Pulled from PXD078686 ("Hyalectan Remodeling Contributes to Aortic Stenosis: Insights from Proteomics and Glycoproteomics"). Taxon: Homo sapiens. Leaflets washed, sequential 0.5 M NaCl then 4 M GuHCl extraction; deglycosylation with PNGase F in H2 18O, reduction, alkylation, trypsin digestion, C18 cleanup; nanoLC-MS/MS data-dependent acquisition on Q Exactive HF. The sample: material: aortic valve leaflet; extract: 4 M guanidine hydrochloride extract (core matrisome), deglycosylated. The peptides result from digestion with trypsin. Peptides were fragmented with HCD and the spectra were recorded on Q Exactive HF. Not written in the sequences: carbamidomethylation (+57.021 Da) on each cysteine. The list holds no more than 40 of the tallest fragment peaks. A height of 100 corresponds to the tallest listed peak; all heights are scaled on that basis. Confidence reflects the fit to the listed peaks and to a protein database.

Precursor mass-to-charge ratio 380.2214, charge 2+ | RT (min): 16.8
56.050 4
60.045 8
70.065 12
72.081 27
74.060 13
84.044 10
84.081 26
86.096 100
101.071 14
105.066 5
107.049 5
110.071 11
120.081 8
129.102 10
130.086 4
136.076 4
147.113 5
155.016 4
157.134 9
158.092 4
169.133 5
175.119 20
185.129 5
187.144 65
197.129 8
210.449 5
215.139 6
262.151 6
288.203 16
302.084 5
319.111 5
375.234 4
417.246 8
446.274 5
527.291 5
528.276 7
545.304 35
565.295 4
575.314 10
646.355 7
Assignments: y(1) at 175.119, y(2) at 288.203, y(3) at 375.234, y(5) at 575.314, y(6) at 646.355, b(2) at 185.129, y(1)-NH3 at 158.092, a(2) at 157.134, immonium S at 60.045, immonium E-H2O at 84.044, immonium L/I at 86.096
Call: LAAESLR - low, 60%; LAESLAR - very low, 15%
Measured neutral mass: 758.428 Da